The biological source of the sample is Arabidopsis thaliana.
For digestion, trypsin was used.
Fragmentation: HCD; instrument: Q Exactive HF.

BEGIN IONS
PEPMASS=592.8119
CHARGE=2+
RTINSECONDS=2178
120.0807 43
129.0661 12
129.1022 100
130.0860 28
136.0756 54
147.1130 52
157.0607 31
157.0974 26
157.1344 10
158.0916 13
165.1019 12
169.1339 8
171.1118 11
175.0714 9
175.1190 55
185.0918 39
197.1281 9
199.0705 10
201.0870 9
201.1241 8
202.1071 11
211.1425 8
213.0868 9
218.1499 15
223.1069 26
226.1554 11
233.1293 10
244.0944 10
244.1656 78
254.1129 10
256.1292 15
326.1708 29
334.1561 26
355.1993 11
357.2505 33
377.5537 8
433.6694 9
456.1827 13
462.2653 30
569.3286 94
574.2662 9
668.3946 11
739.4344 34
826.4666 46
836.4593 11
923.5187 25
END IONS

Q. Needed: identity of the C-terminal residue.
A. K, that is, lysine.

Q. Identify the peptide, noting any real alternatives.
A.
1. SSSPSAVPDLPK - near certain, 99%

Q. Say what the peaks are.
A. y1 at 147.11; y2 at 244.17; y3 at 357.25; y5 at 569.33; y6 at 668.39; y7 at 739.43; y8 at 826.47; y9 at 923.52; y9^2 at 462.27; b2 at 175.07; y1-H2O at 129.10; y1-NH3 at 130.09; y2-H2O at 226.16; b2-H2O at 157.06; b3-H2O at 244.09; internal SP-CO at 157.10; internal VP-CO at 169.13; internal AV at 171.11; internal SP at 185.09; internal VP at 197.13; internal LP at 211.14; internal PD at 213.09; internal PSA at 256.13; internal PDL at 326.17; internal PSAV at 355.20

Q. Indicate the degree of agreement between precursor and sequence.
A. With a calculated m/z of 592.8115, the error comes to +0.7 ppm.

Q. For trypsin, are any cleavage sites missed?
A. No missed sites.

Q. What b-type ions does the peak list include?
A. b2.